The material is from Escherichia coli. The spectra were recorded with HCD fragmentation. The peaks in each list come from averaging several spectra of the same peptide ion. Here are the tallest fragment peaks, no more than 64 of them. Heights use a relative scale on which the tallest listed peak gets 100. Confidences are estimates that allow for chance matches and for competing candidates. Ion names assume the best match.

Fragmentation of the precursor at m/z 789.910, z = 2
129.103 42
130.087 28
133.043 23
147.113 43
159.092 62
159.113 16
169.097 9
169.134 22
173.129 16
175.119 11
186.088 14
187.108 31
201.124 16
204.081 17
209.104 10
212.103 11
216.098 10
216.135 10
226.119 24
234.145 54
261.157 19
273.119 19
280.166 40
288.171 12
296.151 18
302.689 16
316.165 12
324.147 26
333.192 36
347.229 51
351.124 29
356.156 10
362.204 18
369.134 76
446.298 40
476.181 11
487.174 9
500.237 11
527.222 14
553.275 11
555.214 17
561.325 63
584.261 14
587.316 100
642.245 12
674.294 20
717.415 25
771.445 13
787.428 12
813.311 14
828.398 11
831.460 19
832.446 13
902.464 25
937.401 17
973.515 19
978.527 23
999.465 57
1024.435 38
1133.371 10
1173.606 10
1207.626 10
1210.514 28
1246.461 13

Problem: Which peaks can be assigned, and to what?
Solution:
- y1, 147.113
- y2, 234.145
- y3, 347.229
- y4, 446.298
- y5, 561.325
- y7, 717.415
- y8, 831.460
- y9, 978.527
- y11, 1207.626
- b2, 187.108
- y1-H2O, 129.103
- y1-NH3, 130.087
- b2-H2O, 169.097
- b3-H2O, 226.119
- a2, 159.113
- a3, 216.135
- internal SGQ, 273.119

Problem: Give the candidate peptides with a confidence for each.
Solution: VSGQTQFNGVN[Deamidated]VLSK (high, 99%)

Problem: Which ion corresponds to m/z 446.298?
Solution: The m/z 446.298 peak is y4, meaning the last 4 residues (VLSK), charge 1+.

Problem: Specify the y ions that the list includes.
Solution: y1, y2, y3, y4, y5, y7, y8, y9 and y11.

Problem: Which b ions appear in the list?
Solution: b2.